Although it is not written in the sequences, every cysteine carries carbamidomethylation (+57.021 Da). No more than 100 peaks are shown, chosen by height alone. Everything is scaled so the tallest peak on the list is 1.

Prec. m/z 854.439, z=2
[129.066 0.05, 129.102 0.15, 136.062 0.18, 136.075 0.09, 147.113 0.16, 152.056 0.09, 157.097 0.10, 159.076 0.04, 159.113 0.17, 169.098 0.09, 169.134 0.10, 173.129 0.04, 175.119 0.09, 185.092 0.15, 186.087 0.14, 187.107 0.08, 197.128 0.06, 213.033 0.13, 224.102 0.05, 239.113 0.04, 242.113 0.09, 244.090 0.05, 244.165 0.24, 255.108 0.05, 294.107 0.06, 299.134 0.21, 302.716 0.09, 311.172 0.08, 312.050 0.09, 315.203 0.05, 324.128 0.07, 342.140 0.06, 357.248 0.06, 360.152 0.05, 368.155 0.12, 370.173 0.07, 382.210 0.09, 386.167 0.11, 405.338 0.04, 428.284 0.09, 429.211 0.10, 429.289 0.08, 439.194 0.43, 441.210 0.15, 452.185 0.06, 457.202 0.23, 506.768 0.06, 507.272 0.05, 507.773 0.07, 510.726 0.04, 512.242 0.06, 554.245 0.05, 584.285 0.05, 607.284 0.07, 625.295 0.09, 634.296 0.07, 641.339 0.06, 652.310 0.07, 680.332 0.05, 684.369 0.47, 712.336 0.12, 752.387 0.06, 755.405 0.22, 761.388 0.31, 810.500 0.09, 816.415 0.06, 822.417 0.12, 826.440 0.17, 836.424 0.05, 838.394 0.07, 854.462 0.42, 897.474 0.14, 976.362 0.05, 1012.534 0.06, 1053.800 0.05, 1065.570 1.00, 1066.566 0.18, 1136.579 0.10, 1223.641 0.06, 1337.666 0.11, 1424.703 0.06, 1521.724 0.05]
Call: SVPSGGSAPAAAAPSGGAAPK (prob. 0.99)
Modified residues: none; Explained intensity: 52%; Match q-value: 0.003; Source protein: Large ribosomal subunit protein P2 (rplp-2.1, O01504); Location: 64-84; Protein's organism: Caenorhabditis elegans; Observed mass: 1706.863 Da; Peptide ends: one end was not made by the enzyme; Order taken from the database: S1-V2, S7-A8, P9-A10, P14-A18
What each peak is: 1065.57: y13 | 684.37: y8 | 761.39: y19 2+ | 244.17: y2 | 457.20: int(PSGGSA) | 755.41: y9 | 299.13: int(PSGG) | 1066.57: y13 isotope | 826.44: y10 | 159.11: a2 | 147.11: y1 | 129.10: y1-H2O | 441.21: int(PSGGAA) | 186.09: int(GGA) | 897.47: y11 | 386.17: int(PSGGS) | 1337.67: y17 | 382.21: int(PAAAA) | 242.11: int(PSG) | 625.30: b8-H2O | 169.10: b2-H2O | 311.17: int(APAA) | 187.11: b2 | 370.17: int(PSGGA) | 1424.70: y18 | 752.39: y19-H2O 2+ | 1223.64: y15 | 224.10: int(PSG-H2O) | 315.20: y3

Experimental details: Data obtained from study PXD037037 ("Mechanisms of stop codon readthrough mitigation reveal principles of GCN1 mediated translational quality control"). Species listed for the study: Caenorhabditis elegans and Homo sapiens. The digesting enzyme was trypsin. Fragmentation was carried out by HCD, with Q Exactive HF as the instrument.